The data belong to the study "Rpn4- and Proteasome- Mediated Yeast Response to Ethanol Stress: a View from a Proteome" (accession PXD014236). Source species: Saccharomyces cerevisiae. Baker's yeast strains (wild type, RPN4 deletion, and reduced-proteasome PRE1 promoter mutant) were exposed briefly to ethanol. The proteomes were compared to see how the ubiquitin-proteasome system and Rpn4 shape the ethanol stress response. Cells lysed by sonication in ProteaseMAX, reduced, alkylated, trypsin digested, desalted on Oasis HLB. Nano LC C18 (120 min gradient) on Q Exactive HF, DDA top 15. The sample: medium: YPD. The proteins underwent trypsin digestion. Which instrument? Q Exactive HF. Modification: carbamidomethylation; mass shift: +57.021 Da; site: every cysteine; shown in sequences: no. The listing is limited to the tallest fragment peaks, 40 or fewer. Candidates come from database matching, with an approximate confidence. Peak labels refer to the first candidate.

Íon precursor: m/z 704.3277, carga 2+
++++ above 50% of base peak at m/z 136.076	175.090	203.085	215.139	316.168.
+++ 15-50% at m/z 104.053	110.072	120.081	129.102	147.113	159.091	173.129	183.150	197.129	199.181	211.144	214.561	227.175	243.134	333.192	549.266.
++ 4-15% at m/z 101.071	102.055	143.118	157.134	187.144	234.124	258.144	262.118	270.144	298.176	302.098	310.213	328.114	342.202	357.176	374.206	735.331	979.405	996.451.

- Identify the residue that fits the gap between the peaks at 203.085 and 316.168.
  Gap 113.083: leucine or isoleucine (L/I), residue mass 113.084.

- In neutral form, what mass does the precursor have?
  The neutral mass is 1406.641 Da, from (m/z − 1.00728) × 2.

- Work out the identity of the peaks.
  b2 203.085
a2 175.090
b3 316.168
imm(W) 159.091
imm(M) 104.053
y1-H2O 129.102
y2 333.192
y1 147.113
y4 549.266
y6 735.331
imm(E) 102.055
y8 979.405
int(LLD) 342.202
int(DEG) 302.098

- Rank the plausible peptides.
  MALLDEGETDWK [99%]

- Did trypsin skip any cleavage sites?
  No missed cleavages.

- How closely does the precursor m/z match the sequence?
  The error is +1.5 ppm, given a calculated m/z of 704.3267.

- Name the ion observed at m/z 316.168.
  The annotation at m/z 316.168 is b3, which stands for the first 3 residues (MAL), charge 1+.

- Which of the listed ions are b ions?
  b2 and b3.